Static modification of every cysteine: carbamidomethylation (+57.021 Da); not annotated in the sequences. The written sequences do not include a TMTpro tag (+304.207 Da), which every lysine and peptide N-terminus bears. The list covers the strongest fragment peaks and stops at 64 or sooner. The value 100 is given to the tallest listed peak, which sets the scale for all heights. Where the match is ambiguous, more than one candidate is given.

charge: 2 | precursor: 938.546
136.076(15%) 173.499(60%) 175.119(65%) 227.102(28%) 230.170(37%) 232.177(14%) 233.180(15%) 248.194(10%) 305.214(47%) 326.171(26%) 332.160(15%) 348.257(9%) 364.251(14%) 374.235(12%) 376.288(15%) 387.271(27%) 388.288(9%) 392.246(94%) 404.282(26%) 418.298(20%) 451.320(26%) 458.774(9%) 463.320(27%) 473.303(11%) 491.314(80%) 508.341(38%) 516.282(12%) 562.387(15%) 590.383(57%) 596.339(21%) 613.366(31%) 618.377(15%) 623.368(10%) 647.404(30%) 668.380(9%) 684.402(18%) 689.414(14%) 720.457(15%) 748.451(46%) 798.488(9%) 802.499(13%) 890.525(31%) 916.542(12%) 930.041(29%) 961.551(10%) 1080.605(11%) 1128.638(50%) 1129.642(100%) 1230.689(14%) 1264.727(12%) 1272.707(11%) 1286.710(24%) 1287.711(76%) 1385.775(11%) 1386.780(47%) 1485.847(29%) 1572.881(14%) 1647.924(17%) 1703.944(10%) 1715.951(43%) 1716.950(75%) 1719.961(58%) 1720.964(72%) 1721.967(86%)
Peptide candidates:
* SVVGTPAYLAPEVLR: almost certain
Molecular formula: C80[13C]7H143N19[15N]2O24 | Calculated mass: 1875.0790 Da | Matched intensity: 40% | Cleavages seen: 10 of 14 | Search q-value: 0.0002 | Order taken from the database: P6-A7, Y8-L9, P11-E12, V13-L14
Labelled peaks: 136.076 [imm. Y]; 175.119 [y1]; 305.214 [cleaved tag]; 326.171 [int PEV]; 332.160 [int PAY]; 364.251 [a1]; 387.271 [y3]; 392.246 [b1]; 463.320 [a2]; 473.303 [b2-H2O]; 491.314 [b2]; 516.282 [int PAYLA]; 562.387 [a3]; 590.383 [b3]; 596.339 [y5-NH3]; 613.366 [y5]; 647.404 [b4]; 684.402 [y6]; 720.457 [a5]; 748.451 [b5]; 916.542 [b7]; 1128.638 [y10]; 1286.710 [y12]; 1385.775 [y13]

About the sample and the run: organism=Rattus norvegicus. Protein digestion was performed with trypsin. Fragment spectra were generated by HCD and measured on Orbitrap Fusion.